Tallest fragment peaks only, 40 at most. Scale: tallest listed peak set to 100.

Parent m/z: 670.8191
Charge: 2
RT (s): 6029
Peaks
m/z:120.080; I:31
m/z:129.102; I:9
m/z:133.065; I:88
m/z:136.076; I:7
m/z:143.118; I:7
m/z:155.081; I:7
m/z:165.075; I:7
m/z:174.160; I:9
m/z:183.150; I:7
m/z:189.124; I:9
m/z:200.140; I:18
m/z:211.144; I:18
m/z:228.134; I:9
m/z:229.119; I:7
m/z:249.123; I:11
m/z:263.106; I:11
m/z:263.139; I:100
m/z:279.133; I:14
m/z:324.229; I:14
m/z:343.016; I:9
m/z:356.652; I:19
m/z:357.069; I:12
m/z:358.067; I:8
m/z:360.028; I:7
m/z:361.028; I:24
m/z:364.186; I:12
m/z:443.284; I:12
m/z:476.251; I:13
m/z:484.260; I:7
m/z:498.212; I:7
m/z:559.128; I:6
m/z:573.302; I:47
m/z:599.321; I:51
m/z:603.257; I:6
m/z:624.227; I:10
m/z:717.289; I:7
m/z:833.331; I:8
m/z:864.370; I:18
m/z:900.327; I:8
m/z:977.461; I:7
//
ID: YHTNSNFLTPF
Estimated confidence: 99%
Molecular formula: C63H85N15O18
Calculated monoisotopic mass: 1339.6197 Da
Mass error: +2.9 ppm
Explained intensity: 31%
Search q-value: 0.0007
Protein's organism: Danio rerio
Specificity: one end was not made by the enzyme
Matched peaks:
- immonium F, 120.08
- immonium Y, 136.08
- y2, 263.14
- y3, 364.19
- internal NFLT, 476.25
- b4-18, 498.21
- b5, 603.26
- b6, 717.29
- b7, 864.37
- b8, 977.46

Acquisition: Taxonomy: Danio rerio. Zebrafish carrying CRISPR knockout alleles of naa80, the actin N-terminal acetyltransferase, were used to test whether Naa80 acetylates actins in vivo. Skeletal muscle, heart and gut from wild-type, heterozygous and homozygous (two allele) adult fish were analysed by shotgun proteomics to read actin N-terminal acetylation status. The proteins had been digested by trypsin. Spectra were recorded on Orbitrap Exploris 480 using HCD fragmentation.